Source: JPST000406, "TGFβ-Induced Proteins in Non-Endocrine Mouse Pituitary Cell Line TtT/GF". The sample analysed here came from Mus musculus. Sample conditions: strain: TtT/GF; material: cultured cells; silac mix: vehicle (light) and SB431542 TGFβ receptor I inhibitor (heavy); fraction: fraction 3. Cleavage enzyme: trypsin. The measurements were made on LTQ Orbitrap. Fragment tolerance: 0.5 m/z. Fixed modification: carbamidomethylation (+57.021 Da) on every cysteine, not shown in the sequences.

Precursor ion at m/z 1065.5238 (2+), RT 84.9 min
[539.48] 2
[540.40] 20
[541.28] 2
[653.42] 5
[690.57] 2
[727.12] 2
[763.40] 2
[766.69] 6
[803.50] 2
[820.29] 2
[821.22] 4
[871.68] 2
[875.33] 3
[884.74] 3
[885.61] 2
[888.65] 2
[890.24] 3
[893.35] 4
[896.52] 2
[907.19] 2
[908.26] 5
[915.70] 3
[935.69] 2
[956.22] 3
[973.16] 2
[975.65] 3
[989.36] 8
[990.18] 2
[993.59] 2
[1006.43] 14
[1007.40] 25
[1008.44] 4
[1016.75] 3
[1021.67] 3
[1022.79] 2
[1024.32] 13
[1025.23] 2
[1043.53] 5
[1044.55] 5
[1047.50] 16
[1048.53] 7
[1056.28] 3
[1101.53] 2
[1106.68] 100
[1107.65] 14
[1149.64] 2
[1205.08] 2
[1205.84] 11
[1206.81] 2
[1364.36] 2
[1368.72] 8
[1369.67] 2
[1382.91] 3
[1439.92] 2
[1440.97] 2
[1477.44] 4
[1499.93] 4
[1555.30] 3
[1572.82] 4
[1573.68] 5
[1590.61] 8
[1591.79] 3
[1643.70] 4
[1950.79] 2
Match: WNGEGSMYVPQDLLPVYR(+6) - 0.99
PTMs: a heavy SILAC label on R18
Elemental formula: C91[13C]6H142N24O28S
Precursor error: -0.8 ppm
From protein: Pyridoxal kinase (Pdxk, Q8K183)
Precursor neutral mass: 2129.033 Da
Fragment matches:
540.40,y4
653.42,y5
766.69,y6
1106.68,y9
1205.84,y10
1368.72,y11
1499.93,y12
1643.70,y14
915.70,y16++
1024.32,b9
1590.61,b14
908.26,b8-NH3
1006.43,b9-H2O
1007.40,b9-NH3
1572.82,b14-H2O
1573.68,b14-NH3
541.28,y4 iso1
1008.44,b9-NH3 iso1
1025.23,b9 iso1
1107.65,y9 iso1
1206.81,y10 iso1
1369.67,y11 iso1
1591.79,b14 iso1